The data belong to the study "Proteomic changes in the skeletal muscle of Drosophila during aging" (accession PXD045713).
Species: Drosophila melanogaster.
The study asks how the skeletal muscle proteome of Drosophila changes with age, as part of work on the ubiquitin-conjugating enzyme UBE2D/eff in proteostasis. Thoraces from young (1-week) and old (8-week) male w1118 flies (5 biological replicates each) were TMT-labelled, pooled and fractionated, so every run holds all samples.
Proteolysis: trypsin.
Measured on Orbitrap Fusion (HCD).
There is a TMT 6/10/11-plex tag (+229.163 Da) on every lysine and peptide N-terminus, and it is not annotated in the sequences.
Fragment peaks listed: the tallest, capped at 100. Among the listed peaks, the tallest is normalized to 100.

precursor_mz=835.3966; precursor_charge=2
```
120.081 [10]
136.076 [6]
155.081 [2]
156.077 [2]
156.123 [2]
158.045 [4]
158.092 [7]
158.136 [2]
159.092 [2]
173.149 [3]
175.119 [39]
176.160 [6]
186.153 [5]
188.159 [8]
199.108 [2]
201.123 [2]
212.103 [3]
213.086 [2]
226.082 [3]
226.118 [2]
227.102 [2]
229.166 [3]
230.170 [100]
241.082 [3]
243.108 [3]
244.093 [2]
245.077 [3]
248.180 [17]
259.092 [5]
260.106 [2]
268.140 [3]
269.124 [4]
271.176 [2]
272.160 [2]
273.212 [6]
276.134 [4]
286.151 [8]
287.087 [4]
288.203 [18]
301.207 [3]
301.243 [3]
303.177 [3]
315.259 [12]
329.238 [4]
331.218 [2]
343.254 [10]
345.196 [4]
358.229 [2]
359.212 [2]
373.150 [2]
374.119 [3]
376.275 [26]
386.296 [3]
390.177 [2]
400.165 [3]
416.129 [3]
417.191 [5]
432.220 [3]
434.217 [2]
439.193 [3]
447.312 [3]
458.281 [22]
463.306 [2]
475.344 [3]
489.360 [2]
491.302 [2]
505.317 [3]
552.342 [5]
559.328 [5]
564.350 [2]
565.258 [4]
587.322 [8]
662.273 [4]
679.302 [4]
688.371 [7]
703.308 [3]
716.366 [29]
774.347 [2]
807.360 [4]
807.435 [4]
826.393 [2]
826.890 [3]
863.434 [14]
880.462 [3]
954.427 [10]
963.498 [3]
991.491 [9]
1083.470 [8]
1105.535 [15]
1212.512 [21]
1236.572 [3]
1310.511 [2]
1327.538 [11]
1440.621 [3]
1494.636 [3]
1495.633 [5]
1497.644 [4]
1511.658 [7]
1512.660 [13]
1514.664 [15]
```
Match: IDEEFQNMMQR
Estimated confidence: secure, 99%
Mods: only the fixed ones
Chemical formula: C67[13C]4H113N18[15N]O23S2
Calculated mass: 1668.7803 Da
Error: -1.0 ppm
Explained intensity: 60%
Fragment assignments: immonium F 120.081, y1-NH3 158.092, y1 175.119, tag ion 230.170, int(EE-H2O) 241.082, int(QN) 243.108, int(DE) 245.077, int(EE) 259.092, int(MQ) 260.106, int(FQ) 276.134, y2-NH3 286.151, y2 303.177, a1 315.259, b1 343.254, int(DEE) 374.119, int(FQN) 390.177, y3-NH3 417.191, y3 434.217, b2 458.281, a3 559.328, y4 565.258, b3 587.322, y5-NH3 662.273, y5 679.302, a4 688.371, b4 716.366, y6 807.360, p-H2O 2+ 826.393, p-NH3 2+ 826.890, b5 863.434, y7 954.427, a6 963.498, b6 991.491, y8 1083.470, b7 1105.535, y9 1212.512, b8 1236.572, y10-NH3 1310.511, y10 1327.538